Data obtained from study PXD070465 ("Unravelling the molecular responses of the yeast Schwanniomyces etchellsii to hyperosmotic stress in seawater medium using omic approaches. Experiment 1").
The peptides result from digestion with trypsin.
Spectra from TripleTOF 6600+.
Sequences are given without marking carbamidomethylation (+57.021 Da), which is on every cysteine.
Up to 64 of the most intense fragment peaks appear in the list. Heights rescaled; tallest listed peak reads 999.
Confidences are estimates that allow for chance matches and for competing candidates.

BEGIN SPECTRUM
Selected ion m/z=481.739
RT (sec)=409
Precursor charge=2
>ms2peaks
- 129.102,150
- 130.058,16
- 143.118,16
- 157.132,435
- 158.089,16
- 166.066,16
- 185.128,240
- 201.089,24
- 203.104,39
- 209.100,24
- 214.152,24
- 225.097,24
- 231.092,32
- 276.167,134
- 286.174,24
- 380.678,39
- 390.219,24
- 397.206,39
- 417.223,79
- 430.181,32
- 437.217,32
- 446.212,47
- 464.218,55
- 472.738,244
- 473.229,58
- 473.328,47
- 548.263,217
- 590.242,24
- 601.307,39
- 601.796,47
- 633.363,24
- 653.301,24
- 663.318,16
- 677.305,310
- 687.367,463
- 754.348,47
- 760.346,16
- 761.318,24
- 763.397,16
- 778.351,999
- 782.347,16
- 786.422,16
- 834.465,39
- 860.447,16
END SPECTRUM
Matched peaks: 417.223 y3, 548.263 y4, 677.305 y5, 778.351 y6, 185.128 b2, 286.174 b3, 760.346 y6-H2O, 761.318 y6-NH3, 380.678 y6-H2O++, 437.217 y7-H2O++, 397.206 b4-H2O, 157.132 a2, 472.738 precursor-H2O++, 473.229 precursor-NH3++
Peptide call: AITEMNQR, near certain
PTMs: none | Elemental formula: C38H67N13O14S | Backbone bonds with an ion: 4 of 7 | Observed mass: 961.463 Da | Order not fixed by the main ion series: A1-I2, N6-R8